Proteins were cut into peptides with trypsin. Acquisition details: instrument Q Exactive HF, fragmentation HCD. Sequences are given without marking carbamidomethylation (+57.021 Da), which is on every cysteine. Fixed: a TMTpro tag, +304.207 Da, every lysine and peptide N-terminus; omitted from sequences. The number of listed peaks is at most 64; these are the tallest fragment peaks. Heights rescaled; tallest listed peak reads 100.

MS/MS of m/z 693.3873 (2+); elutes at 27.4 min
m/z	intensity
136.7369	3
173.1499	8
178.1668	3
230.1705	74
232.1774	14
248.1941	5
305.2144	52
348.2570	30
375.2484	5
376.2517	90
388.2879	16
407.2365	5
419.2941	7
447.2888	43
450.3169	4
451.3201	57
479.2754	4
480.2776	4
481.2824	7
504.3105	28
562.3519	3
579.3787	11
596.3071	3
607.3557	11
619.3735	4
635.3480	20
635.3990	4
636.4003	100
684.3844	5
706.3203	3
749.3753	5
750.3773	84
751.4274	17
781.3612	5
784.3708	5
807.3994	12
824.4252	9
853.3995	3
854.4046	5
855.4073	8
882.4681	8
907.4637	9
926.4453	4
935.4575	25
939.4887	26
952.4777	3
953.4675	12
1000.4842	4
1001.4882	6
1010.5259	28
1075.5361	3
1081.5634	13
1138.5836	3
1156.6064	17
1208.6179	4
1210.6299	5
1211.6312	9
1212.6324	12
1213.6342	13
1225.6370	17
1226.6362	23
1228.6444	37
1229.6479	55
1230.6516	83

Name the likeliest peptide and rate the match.
AAGMDGQK
Posterior probability: 0.99
Close rivals: nothing close

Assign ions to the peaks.
y3 636.4003, b1 376.2517, b5 750.3773, y1 451.3201, whole tag 305.2144, b2 447.2888, a1 348.2570, b3 504.3105, y7 1010.5259, y6 939.4887, b7 935.4575, b4 635.3480, y4 751.4274, b6 807.3994, y2 579.3787, a4 607.3557, a7 907.4637, y5 882.4681, a2 419.2941, prec-H2O^2+ 684.3844, y3-NH3 619.3735, y2-NH3 562.3519

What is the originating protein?
V-type proton ATPase catalytic subunit A (VHA-A, O23654), residues 561 to 568; number of other genes with the same peptide: 1.

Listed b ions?
b1, b2, b3, b4, b5, b6 and b7.

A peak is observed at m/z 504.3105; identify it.
The signal at m/z 504.3105 corresponds to b3, namely the first 3 residues (AAG), charge 1+.

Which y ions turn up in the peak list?
y1, y2, y3, y4, y5, y6 and y7.